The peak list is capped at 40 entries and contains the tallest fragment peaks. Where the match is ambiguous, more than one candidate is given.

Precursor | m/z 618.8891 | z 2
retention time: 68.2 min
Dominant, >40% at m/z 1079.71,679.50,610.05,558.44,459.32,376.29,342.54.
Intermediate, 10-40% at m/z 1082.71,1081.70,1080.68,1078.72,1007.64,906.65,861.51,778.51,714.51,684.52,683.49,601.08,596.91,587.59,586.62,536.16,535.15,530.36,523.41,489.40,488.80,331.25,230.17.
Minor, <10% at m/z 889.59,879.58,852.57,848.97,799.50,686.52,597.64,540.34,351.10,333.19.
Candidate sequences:
1. [TMT6plex]-TQVGVFK[TMT6plex] - 0.98
Modified residues: a TMT 6/10/11-plex tag on the N-terminus and a TMT 6/10/11-plex tag on K7 | Molecular formula: C52[13C]8H99N11[15N]2O14 | Monoisotopic mass: 1235.7644 Da | Precursor mass error: -0.6 ppm | Bonds covered: 5 of 6 | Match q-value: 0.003 | Precursor neutral mass: 1235.764 Da | Residues the ladder does not order: G4-V5
Marked peaks:
331.25 → b1
376.29 → y1
459.32 → b2
523.41 → y2
530.36 → a3
540.34 → b3-H2O
558.44 → b3
610.05 → prec-H2O++
679.50 → y4
686.52 → a5
714.51 → b5
778.51 → y5
861.51 → b6
889.59 → y6-NH3
906.65 → y6

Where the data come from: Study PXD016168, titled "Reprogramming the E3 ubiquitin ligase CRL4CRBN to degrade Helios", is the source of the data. In terms of species, the sample is from Homo sapiens. Conditions of this sample: run type: fraction series; strain: Jurkat; material: cells; health: T-cell acute lymphoblastic leukemia cell line; time: 4 hours; tmt channels: vehicle (DMSO) x3, ALV1 1 µM, ALV2 1 µM; fraction: 22. Enzymatic digestion was performed using trypsin. The spectra come from Orbitrap Fusion Lumos, and fragmentation was by CID. Fragment tolerance: 0.5 m/z.